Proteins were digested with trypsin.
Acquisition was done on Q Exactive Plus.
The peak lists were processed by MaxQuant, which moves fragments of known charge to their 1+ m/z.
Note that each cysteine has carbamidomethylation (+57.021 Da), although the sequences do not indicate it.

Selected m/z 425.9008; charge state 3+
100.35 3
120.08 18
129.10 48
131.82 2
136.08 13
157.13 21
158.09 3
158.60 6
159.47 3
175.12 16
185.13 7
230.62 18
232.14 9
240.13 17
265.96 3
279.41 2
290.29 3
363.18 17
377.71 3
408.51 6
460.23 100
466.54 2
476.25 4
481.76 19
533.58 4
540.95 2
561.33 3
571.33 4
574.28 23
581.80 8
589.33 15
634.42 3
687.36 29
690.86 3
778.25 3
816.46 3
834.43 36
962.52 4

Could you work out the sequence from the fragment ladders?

The precursor, m/z 425.9008 with charge state 3+, has neutral mass 1274.681 Da.

The y ions, taken from the C-terminus, build up from water plus a proton (19.018):
y1 175.12: +156.10 = R
y2 232.14: +57.02 = G
y3 363.18: +131.04 = M
y4 460.23: +97.05 = P
y5 574.28: +114.05 = N
y6 687.36: +113.08 = L/I
y7 834.43: +147.07 = F
y8 962.52: +128.09 = K
Subtract the last y ion from the whole peptide (MH+): 313.17 = residues left unassigned

b ions: N-terminus first, starting mass one proton (1.007):
b2 185.13: +184.12 = a gap, perhaps A + L/I
b? 589.33: +404.20 = residues left unassigned
b? 816.46: +227.13 = a gap, perhaps A + R, or L/I + N, or Q + V

From b 185.13, y 962.52 and the neutral mass: 129.05 = E

Partial sequence: {184.12}EKFLNPMGR. I and L are not distinguished.

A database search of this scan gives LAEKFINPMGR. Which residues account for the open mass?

LA accounts for the 184.12 gap (calc. 184.121).
Calculated mass 1274.681 Da; observed 1274.681 Da.

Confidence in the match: 0.99
Peak identities: 120.08 is imm(F) | 157.13 is a2 | 158.09 is y1-NH3 | 175.12 is y1 | 185.13 is b2 | 230.62 is y4^2 | 232.14 is y2 | 363.18 is y3 | 460.23 is y4 | 476.25 is internal-AEKF | 481.76 is y8^2 | 571.33 is b5-H2O | 574.28 is y5 | 581.80 is y10^2 | 589.33 is b5 | 687.36 is y6 | 816.46 is b7 | 834.43 is y7 | 962.52 is y8